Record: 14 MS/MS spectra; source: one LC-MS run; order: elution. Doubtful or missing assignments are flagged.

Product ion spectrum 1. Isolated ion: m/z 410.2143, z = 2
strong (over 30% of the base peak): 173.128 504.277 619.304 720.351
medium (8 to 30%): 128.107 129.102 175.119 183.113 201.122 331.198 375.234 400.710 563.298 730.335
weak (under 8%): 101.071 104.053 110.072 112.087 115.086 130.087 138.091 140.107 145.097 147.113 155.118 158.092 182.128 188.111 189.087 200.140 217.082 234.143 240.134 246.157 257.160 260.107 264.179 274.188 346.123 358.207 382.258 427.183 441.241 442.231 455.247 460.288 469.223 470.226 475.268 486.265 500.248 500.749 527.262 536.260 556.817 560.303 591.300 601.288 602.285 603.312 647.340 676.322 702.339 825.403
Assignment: VTDETVR
Confidence: 98%
Labelled peaks:
m/z 112.087: R-NH3 immonium
m/z 158.092: y1-NH3
m/z 173.128: a2
m/z 175.119: y1
m/z 183.113: b2-H2O
m/z 189.087: internal TD-CO
m/z 201.122: b2
m/z 217.082: internal TD
m/z 257.160: y2-NH3
m/z 274.188: y2
m/z 346.123: internal TDE
m/z 358.207: y3-NH3
m/z 375.234: y3
m/z 427.183: b4-H2O
m/z 486.265: y4-H2O
m/z 504.277: y4
m/z 601.288: y5-H2O
m/z 619.304: y5
m/z 702.339: y6-H2O
m/z 720.351: y6

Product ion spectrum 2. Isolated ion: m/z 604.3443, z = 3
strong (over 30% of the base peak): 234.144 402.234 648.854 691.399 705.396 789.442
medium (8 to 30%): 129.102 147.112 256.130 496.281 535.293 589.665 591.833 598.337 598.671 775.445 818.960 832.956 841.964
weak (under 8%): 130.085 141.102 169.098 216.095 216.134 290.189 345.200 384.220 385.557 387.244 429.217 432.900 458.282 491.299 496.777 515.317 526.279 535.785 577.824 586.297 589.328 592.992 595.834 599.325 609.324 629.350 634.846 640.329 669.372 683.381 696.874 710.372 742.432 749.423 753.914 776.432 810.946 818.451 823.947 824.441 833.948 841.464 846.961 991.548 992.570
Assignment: unidentified

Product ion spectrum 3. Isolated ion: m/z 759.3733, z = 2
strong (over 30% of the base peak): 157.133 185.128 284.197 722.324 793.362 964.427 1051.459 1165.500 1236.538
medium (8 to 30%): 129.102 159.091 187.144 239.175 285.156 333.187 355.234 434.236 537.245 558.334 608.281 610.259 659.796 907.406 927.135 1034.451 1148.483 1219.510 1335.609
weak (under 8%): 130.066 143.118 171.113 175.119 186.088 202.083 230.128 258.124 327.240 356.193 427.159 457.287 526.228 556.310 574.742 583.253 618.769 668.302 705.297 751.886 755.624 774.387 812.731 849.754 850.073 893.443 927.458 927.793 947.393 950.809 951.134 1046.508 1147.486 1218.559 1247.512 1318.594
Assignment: no reliable match

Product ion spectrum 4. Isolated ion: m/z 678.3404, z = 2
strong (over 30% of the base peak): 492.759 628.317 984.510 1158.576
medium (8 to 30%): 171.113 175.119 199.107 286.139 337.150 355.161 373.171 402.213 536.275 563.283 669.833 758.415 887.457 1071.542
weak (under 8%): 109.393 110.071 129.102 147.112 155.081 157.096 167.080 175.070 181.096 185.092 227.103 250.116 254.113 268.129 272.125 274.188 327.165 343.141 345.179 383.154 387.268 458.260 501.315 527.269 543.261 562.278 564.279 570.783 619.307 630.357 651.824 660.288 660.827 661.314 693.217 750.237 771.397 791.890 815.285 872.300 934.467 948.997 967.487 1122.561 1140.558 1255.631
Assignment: no peptide assigned

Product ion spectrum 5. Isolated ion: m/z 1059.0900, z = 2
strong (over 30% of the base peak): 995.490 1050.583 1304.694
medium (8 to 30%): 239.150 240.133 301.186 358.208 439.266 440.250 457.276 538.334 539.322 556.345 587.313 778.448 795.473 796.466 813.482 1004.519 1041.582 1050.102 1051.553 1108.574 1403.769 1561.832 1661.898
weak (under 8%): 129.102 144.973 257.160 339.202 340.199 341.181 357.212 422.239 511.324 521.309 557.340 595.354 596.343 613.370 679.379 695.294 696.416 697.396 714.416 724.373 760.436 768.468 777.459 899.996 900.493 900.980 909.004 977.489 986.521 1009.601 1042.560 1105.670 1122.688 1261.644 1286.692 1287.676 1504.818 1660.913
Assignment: QKTVVGTVPVLPSSHGTQPGK
Confidence: 99%
Labelled peaks:
m/z 129.102: y1-H2O
m/z 239.150: b2-H2O
m/z 240.133: b2-NH3
m/z 257.160: b2
m/z 301.186: y3
m/z 340.199: b3-H2O
m/z 341.181: b3-NH3
m/z 357.212: internal TVVG
m/z 358.208: b3
m/z 439.266: b4-H2O
m/z 440.250: b4-NH3
m/z 457.276: b4
m/z 538.334: b5-H2O
m/z 539.322: b5-NH3
m/z 556.345: b5
m/z 587.313: y6
m/z 595.354: b6-H2O
m/z 596.343: b6-NH3
m/z 613.370: b6
m/z 714.416: b7
m/z 724.373: y7
m/z 795.473: b8-H2O
m/z 813.482: b8
m/z 899.996: b18-H2O(2+)
m/z 900.493: b18-NH3(2+)
m/z 909.004: b18(2+)
m/z 995.490: y10
m/z 1009.601: b10
m/z 1050.583: p-NH3(2+)
m/z 1105.670: b11-NH3
m/z 1108.574: y11
m/z 1122.688: b11
m/z 1286.692: y13-H2O
m/z 1287.676: y13-NH3
m/z 1304.694: y13
m/z 1403.769: y14
m/z 1504.818: y15
m/z 1561.832: y16
m/z 1660.913: y17

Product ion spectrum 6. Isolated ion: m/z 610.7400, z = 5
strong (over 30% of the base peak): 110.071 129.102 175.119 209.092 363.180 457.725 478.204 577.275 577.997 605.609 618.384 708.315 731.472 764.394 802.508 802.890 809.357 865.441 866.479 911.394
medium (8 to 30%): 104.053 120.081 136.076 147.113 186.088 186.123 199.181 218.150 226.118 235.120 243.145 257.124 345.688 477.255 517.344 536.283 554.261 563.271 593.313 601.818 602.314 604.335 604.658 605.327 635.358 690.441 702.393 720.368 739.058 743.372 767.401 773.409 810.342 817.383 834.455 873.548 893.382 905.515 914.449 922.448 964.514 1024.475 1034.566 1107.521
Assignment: no peptide assigned
Several fragments fit a peptide of similar m/z: GMNKDTYTLTMVDGMR/3 at m/z 611.62, with y1 175.119, y3 363.180, y4 478.204, y5 577.275, y6 708.315, b7 810.342, b8 911.394, y8 922.448, b9 1024.475

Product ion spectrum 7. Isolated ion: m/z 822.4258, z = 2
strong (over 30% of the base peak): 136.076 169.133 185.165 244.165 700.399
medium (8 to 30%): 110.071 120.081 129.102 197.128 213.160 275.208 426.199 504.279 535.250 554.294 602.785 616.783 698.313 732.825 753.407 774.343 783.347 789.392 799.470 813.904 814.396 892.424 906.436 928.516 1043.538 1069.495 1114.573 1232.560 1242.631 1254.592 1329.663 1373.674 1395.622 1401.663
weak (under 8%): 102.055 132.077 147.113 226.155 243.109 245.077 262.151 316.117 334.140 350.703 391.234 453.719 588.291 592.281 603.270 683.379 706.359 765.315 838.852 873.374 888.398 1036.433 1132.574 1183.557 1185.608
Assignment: SK(+42.01)HESTLLQGMDKK
Confidence: 30%
Labelled peaks:
m/z 102.055: E immonium
m/z 110.071: H immonium
m/z 129.102: y1-H2O
m/z 147.113: y1
m/z 275.208: y2
m/z 706.359: y6
m/z 813.904: p-NH3(2+)
m/z 1254.592: b11
Probably co-isolated: IVPVSGVEHAEYYYSTYSGAADEVPVNDKK/4 at m/z 822.65, with b2 213.160, y4 504.279, y6 700.399, y7 799.470, y8 928.516, y9 1043.538, y10 1114.573, y11 1185.608, y12 1242.631, y13 1329.663

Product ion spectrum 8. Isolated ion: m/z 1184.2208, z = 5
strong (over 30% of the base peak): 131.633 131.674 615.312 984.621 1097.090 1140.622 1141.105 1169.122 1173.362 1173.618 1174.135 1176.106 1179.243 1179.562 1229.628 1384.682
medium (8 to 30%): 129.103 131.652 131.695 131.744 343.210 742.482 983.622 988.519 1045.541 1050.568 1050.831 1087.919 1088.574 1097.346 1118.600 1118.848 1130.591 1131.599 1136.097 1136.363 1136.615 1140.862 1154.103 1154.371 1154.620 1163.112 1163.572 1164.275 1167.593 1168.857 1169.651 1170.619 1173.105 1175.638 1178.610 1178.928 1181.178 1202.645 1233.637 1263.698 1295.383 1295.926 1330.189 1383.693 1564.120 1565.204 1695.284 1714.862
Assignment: unassigned

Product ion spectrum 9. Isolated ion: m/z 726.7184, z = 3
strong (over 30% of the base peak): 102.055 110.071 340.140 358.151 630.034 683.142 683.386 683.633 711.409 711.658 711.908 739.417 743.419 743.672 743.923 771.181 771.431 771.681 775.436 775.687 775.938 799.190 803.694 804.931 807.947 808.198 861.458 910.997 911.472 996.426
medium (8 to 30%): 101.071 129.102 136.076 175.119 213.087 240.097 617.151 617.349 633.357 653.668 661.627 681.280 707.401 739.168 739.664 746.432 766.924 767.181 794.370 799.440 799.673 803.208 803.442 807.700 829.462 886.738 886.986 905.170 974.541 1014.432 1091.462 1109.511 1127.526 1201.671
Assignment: no confident match
Several fragments fit a peptide of similar m/z: GYHPDPFYGGILDAFRQPK/3 at m/z 726.70, with b3 358.151, y6 746.432, y7 861.458, y8 974.541, b10 1091.462, y11 1201.671

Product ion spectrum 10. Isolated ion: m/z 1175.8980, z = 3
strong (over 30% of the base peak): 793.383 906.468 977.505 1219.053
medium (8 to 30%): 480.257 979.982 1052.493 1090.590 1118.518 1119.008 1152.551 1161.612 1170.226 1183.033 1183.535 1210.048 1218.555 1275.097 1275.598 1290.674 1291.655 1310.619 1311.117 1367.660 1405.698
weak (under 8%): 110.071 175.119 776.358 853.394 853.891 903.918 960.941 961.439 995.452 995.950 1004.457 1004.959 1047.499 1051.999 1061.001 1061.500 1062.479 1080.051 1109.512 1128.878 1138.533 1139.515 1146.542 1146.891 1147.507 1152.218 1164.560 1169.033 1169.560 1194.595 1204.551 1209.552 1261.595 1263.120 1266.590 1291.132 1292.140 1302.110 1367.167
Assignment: not identified

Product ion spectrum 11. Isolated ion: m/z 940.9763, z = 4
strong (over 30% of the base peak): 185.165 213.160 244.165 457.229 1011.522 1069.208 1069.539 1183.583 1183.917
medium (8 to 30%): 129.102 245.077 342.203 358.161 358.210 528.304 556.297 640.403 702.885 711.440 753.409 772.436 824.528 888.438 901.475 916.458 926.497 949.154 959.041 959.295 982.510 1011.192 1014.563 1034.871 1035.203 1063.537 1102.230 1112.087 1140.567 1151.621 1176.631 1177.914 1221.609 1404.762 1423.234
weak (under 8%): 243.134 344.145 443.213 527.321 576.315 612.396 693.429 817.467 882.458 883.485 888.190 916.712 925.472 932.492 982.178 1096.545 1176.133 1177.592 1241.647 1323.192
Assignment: VLEDVCASVAEYMKNQEFAKTPGVHLEGPFINPK
Confidence: 99%
Labelled peaks:
m/z 129.102: y1-H2O
m/z 185.165: a2
m/z 213.160: b2
m/z 243.134: internal LE
m/z 244.165: y2
m/z 245.077: internal ED
m/z 342.203: b3
m/z 344.145: internal EDV
m/z 358.161: internal LED
m/z 358.210: y3
m/z 457.229: b4
m/z 528.304: a5
m/z 556.297: b5
m/z 576.315: y10(2+)
m/z 702.885: y13(2+)
m/z 753.409: y14(2+)
m/z 772.436: y7
m/z 817.467: y15(2+)
m/z 882.458: y23(3+)
m/z 883.485: y8-H2O
m/z 901.475: y8
m/z 916.458: b9
m/z 925.472: y24(3+)
m/z 926.497: y17(2+)
m/z 949.154: y25(3+)
m/z 982.178: y26(3+)
m/z 982.510: y18-NH3(2+)
m/z 1011.192: y27(3+)
m/z 1011.522: y27(3+) M+1
m/z 1014.563: y9
m/z 1034.871: y28(3+)
m/z 1035.203: y28(3+) M+1
m/z 1069.208: y29(3+)
m/z 1069.539: y29(3+) M+1
m/z 1102.230: y30(3+)
m/z 1112.087: y20(2+)
m/z 1140.567: y31(3+)
m/z 1151.621: y10
m/z 1176.133: y21(2+)
m/z 1176.631: y21(2+) M+1
m/z 1183.583: y32(3+)
m/z 1183.917: y32(3+) M+1
m/z 1241.647: y22(2+)
m/z 1323.192: y23(2+)
m/z 1404.762: y13
m/z 1423.234: y25(2+)

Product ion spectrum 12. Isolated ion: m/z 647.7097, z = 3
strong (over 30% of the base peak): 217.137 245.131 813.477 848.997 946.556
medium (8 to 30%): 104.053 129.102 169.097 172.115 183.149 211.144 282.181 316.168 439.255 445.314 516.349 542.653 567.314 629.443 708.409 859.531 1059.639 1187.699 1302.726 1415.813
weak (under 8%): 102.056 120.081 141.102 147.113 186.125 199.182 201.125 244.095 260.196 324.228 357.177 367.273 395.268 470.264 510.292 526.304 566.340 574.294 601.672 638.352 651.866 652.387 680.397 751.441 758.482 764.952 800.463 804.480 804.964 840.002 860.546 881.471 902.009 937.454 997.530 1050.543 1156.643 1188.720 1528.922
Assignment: MIAPIIDQLSTELAGKIK
Confidence: 99%
Labelled peaks:
m/z 102.056: E immonium
m/z 104.053: M immonium
m/z 129.102: y1-H2O
m/z 141.102: internal AP-CO
m/z 147.113: y1
m/z 169.097: internal AP
m/z 183.149: internal PI-CO
m/z 186.125: internal GK
m/z 201.125: internal LS
m/z 211.144: internal PI
m/z 217.137: a2
m/z 244.095: internal DQ
m/z 245.131: b2
m/z 260.196: y2
m/z 282.181: internal IAP
m/z 316.168: b3
m/z 324.228: internal PII
m/z 357.177: internal IDQ
m/z 395.268: internal IAPI
m/z 439.255: internal PIID
m/z 445.314: y4
m/z 470.264: internal IIDQ
m/z 516.349: y5
m/z 526.304: b5
m/z 542.653: y15(3+)
m/z 567.314: internal PIIDQ
m/z 651.866: y12(2+)
m/z 680.397: internal PIIDQL
m/z 708.409: y13(2+)
m/z 758.482: y7
m/z 764.952: y14(2+)
m/z 804.480: y15-H2O(2+)
m/z 804.964: y15-NH3(2+)
m/z 813.477: y15(2+)
m/z 848.997: y16(2+)
m/z 859.531: y8
m/z 946.556: y9
m/z 1059.639: y10
m/z 1187.699: y11
m/z 1302.726: y12
m/z 1415.813: y13

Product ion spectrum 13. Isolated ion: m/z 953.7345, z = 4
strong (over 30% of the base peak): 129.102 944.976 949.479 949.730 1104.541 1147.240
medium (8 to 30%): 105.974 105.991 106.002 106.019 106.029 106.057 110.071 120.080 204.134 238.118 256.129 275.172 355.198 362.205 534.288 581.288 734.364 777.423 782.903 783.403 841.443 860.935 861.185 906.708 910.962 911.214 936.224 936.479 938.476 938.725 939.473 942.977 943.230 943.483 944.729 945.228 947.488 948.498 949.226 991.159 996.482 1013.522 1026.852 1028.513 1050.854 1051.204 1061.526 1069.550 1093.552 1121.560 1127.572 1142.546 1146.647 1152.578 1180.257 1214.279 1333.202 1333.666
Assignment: ATTVKEVLNREEASFNETLDRGLELFDAETASAGK
Confidence: 90%
Labelled peaks:
m/z 120.080: F immonium
m/z 129.102: y1-H2O
m/z 204.134: y2
m/z 256.129: b3-H2O
m/z 275.172: y3
m/z 355.198: b4-H2O
m/z 362.205: y4
m/z 534.288: y6
m/z 734.364: y8
m/z 782.903: y15(2+)
m/z 783.403: y15(2+) M+1
m/z 938.476: y18-H2O(2+)
m/z 947.488: y18(2+)
m/z 949.226: p-H2O(4+)
m/z 949.479: p-NH3(4+)
m/z 949.730: p-NH3(4+) M+1
m/z 1026.852: b27(3+)
m/z 1028.513: y28(3+)
m/z 1061.526: y29(3+)
m/z 1093.552: b29(3+)
m/z 1104.541: y30(3+)
m/z 1142.546: y21(2+)
m/z 1147.240: y31(3+)
m/z 1180.257: y32(3+)
m/z 1333.666: y13-H2O

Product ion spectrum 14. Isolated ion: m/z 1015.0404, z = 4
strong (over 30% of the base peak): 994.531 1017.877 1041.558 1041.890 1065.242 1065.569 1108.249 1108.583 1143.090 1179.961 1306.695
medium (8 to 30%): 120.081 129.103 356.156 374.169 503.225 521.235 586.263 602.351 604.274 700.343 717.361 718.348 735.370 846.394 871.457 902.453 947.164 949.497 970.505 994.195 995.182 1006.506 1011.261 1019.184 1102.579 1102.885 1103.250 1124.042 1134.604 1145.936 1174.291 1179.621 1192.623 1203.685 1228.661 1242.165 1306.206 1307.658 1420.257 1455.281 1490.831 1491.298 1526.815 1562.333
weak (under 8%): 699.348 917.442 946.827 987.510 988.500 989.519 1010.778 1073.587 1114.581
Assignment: no peptide assigned

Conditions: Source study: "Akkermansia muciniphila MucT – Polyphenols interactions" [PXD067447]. The sample originates from Akkermansia muciniphila ATCC BAA-835. Sample details: strain: MucT (ATCC BAA-835); material: cells; medium: basal medium; treatment: vehicle control; time: 21 h. Proteins were proteolysed with trypsin. Instrument: Orbitrap Exploris 480 (fragmentation by HCD).